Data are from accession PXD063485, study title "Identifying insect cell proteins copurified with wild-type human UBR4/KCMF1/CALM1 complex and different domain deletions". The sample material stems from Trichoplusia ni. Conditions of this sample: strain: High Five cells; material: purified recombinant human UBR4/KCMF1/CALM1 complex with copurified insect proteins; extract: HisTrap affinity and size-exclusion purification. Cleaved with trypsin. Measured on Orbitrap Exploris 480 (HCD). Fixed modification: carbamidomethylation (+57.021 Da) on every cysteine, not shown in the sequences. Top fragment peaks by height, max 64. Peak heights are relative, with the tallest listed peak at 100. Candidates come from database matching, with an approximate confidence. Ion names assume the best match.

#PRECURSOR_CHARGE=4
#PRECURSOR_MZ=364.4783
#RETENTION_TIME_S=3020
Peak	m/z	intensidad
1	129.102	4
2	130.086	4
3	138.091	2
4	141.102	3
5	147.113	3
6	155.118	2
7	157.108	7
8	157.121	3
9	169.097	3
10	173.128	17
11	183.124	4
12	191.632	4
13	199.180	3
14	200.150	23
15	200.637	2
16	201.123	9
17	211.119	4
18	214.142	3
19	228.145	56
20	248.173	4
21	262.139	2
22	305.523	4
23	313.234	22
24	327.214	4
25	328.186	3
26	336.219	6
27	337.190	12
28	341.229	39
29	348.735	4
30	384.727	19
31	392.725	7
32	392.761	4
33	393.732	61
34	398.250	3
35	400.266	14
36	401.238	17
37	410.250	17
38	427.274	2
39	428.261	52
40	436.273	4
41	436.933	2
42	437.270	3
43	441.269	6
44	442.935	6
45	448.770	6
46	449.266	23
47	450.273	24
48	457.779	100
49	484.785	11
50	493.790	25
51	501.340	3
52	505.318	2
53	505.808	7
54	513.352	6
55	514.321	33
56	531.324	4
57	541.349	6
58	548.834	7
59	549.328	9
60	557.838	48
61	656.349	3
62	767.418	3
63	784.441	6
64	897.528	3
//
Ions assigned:
129.102: y1-H2O
130.086: y1-NH3
147.113: y1
173.128: internal LS-CO
200.150: a2
201.123: internal LS
211.119: b2-NH3
228.145: b2
262.139: y2
305.523: y7^3
313.234: a3
341.229: b3
392.725: y6-NH3^2
400.266: a4
401.238: y6^2
410.250: b4-H2O
428.261: b4
436.933: b11^3
437.270: b11^3 13C
448.770: y7-H2O^2
449.266: y7-NH3^2
457.779: y7^2
505.318: y8-H2O^2
505.808: y8-NH3^2
513.352: a5
514.321: y8^2
531.324: y4
541.349: b5
548.834: y9-H2O^2
549.328: y9-NH3^2
557.838: y9^2
784.441: y6-NH3
897.528: y7-NH3
Match: RALSILNRIRDK (confident, 99%)
Modifications: none | Molecular formula: C62H115N23O17 | Backbone bonds with an ion: 8 of 11 | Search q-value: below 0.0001 | Taxon: Trichoplusia ni | Neutral mass: 1453.884 Da | Stretches of unproven order: R1-A2, N7-R8, I9-R10